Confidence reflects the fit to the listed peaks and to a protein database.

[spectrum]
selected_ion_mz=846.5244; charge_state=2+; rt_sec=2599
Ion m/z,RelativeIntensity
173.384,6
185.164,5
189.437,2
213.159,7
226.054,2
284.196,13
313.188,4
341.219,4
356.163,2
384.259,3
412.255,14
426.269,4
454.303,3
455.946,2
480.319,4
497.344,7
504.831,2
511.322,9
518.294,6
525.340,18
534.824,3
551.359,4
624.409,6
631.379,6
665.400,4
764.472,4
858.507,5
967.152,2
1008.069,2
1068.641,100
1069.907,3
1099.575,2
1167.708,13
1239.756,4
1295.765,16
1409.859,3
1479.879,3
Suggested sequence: LVALGAVPLGAVLGGVSAK
Posterior probability: 99%
Molecular formula: C78H138N20O21
Precursor error: -0.2 ppm
Intensity explained: 75%
Bond coverage: 9 of 18
Protein's organism: Ferrimicrobium acidiphilum
Fragment ions: 1068.641: y12, 525.340: b6, 1295.765: y15, 284.196: b3, 1167.708: y13, 497.344: a6, 213.159: b2, 624.409: b7, 518.294: y6, 631.379: y7, 858.507: y10, 185.164: a2, 551.359: int. PLGAVL, 341.219: int. VALG, 313.188: int. ALGA, 454.303: b5, 534.824: y12++, 1479.879: y17

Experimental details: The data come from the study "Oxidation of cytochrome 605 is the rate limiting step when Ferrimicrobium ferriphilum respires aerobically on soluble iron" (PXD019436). The origin of the sample is Ferrimicrobium acidiphilum DSM 19497. Recorded for this sample: strain: DSM 19497; material: cells. Cleaved with trypsin. These are HCD spectra acquired on Orbitrap Fusion.